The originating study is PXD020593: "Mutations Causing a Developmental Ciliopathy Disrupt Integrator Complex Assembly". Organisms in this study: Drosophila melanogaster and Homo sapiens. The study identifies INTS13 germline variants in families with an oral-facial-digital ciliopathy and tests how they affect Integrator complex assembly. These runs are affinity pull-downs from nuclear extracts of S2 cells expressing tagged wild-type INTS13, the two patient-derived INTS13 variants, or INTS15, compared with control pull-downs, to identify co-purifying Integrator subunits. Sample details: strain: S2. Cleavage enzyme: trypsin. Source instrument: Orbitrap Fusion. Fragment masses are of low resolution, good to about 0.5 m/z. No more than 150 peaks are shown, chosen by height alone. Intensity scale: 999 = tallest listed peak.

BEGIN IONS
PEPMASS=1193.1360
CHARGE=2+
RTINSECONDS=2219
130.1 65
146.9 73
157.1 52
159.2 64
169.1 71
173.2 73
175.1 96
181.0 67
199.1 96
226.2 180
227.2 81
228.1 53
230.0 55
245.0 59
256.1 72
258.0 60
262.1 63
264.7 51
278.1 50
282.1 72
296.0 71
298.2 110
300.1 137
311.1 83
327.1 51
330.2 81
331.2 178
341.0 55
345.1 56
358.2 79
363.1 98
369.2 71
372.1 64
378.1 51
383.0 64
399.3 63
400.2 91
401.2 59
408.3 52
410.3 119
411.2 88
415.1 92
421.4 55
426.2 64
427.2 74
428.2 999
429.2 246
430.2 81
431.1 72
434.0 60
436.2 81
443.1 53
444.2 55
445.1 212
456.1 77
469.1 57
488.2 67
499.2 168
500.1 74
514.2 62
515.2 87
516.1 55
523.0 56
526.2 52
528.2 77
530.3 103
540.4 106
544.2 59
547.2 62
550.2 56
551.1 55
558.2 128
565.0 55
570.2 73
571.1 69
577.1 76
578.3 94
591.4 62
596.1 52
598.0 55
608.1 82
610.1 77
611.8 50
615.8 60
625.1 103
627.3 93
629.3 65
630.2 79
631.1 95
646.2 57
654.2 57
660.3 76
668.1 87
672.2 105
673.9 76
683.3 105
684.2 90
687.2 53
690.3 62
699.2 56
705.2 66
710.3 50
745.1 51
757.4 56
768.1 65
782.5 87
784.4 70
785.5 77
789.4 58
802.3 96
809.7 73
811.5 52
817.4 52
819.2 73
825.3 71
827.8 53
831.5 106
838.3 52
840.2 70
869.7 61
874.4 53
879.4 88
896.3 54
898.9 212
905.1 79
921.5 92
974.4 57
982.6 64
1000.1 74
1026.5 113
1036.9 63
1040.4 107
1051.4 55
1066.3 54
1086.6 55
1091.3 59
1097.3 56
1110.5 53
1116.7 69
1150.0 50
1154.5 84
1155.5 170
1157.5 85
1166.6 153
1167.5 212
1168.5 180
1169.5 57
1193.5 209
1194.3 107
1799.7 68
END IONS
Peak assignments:
y3 +PSK 331.2
y4 +P 428.2
y5 +A 499.2
y7 +LA 683.3
y8 +T 784.4
y10 +QN 1026.5
y11 +Q 1154.5
y11^2 578.3
y12^2 +V 627.3
b3 +SLE 330.2
b4 +D 445.1
b5 +I 558.2
b6 +F 705.2
y1-NH3 130.1
b4-H2O 427.2
b5-H2O 540.4
b7-NH3 802.3
a5 530.3
y4 isotope 429.2
y5 isotope 500.1
Likeliest peptide: SLEDIFNTVLVQQNTLAAPPSK [0.99]
Calculated monoisotopic mass: 2384.2587 Da; Error: -0.5 ppm; Intensity explained: 24%; Bond coverage: 12 of 21; Residues the ladder does not order: S1-E3, N7-L10, Q13-N14, L16-A17, P20-K22